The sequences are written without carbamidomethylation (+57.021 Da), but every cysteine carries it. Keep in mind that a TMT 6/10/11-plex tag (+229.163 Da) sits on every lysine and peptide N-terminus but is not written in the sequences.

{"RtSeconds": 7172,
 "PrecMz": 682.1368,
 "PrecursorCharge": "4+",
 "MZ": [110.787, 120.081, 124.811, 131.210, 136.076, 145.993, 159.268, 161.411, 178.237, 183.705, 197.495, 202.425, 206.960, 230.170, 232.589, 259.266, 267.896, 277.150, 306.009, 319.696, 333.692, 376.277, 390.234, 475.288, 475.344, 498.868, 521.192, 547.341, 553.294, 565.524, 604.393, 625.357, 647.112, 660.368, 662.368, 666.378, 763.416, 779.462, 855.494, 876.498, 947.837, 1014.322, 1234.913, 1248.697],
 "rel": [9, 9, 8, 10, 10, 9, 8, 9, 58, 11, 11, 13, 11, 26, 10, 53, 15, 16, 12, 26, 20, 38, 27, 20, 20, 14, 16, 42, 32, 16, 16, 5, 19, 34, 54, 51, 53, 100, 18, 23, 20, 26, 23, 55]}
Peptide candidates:
#1 HADIIVAGNQAYVAVVLTNGNK 90%
PTMs: only the fixed ones | Precursor mass error: -5.4 ppm | Intensity explained: 44% | Bond coverage: 8 of 21 | Protein match: Probable spore germination lipoprotein YhcN (yhcN, P54598) | Protein's organism: Bacillus subtilis | Stretches of unproven order: H1-D3, V6-A7, G8-Q10, Y12-N19, G20-N21
What each peak is: b5 at 779.462, b10 at 1248.697, b4 at 666.378, y3 at 547.341, y1 at 376.277, b11^2 at 660.368, b3 at 553.294, b5^2 at 390.234, whole tag at 230.170, b4^2 at 333.692, b7^2 at 475.288, b3^2 at 277.150, immonium Y at 136.076

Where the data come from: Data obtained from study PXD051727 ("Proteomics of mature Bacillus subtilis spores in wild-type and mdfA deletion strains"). The sample under study is from Bacillus subtilis PY79. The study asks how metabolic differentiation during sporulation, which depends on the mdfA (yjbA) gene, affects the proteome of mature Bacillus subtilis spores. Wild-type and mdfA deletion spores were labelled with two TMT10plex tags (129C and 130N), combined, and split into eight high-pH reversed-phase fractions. Sample conditions: strain: PY79; material: mature spores; extract: high pH reversed-phase peptide fraction; fraction: 5. Peptides were generated by digestion with trypsin. Acquisition was done on Orbitrap Fusion.